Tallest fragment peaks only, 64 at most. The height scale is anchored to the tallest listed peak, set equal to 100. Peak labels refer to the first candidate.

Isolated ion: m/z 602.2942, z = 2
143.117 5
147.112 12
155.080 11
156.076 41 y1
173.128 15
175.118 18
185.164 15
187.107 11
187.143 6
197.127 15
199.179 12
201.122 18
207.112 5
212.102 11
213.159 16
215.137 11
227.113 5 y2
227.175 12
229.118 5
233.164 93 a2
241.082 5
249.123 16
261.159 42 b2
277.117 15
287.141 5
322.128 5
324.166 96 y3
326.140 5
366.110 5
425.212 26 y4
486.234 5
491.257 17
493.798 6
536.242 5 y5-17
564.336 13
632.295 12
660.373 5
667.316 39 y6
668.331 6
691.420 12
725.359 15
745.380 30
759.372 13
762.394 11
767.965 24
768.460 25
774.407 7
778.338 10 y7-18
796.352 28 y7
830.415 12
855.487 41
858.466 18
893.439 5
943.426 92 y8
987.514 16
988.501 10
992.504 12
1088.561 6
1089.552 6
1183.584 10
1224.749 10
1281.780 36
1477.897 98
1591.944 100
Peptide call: FLFENQTPAH
Match probability: 0.99
Runners-up: n/a
Modifications: none; Precursor mass error: +1.5 ppm; Intensity explained: 36%; Bond coverage: 7 of 9; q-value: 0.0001; Species: Homo sapiens; Neutral mass: 1202.574 Da; Termini: one end was not made by the enzyme; Stretches of unproven order: F1-L2, N5-Q6

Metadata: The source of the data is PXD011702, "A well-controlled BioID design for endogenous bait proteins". Sample origin: Homo sapiens. Recorded for this sample: strain: HCT116; material: cells; treatment: doxorubicin and biotin; dose: doxorubicin 1 µM; biotin 50 µM; time: 24 h; medium: McCoy's 5A with dialyzed FBS; extract: streptavidin enrichment of biotinylated proteins. Proteins were subjected to digestion with trypsin. Spectrometer: Q Exactive. Where isotope peaks gave a fragment's charge, it was converted to its singly charged m/z.